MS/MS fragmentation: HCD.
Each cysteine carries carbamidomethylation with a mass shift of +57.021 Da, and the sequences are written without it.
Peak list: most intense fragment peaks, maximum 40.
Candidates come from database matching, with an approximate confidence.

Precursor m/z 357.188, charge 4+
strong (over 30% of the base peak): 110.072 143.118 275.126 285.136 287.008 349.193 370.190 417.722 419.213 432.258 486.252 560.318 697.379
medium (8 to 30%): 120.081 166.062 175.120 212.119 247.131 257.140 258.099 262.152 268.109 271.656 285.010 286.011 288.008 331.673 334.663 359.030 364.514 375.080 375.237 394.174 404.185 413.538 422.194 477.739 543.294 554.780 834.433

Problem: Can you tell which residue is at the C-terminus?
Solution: R = arginine.

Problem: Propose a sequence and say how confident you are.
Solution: GLFHHHHQGLSR
Probability: 0.99

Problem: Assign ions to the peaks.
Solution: 110.07 = Imm-H, 120.08 = Imm-F, 143.12 = a2, 175.12 = y1, 247.13 = HH-CO internal, 257.14 = FH-CO internal, 262.15 = y2, 271.66 = y5-H2O++, 275.13 = HH internal, 285.14 = FH internal, 349.19 = y6++, 370.19 = y9+++, 375.24 = y3, 417.72 = y7++, 419.21 = y10+++, 422.19 = FHH internal, 432.26 = y4, 477.74 = y8-NH3++, 486.25 = y8++, 543.29 = y5-NH3, 554.78 = y9++, 560.32 = y5, 697.38 = y6, 834.43 = y7

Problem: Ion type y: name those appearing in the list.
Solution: y1, y2, y3, y4, y5, y6, y7, y8, y9 and y10.

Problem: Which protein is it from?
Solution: Rab11 family-interacting protein 5 (RAB11FIP5, Q9BXF6), residues 463 to 474.

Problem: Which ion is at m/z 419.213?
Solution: The peak at m/z 419.213 is the ion y10+++, which here means the last 10 residues (FHHHHQGLSR), charge 3+.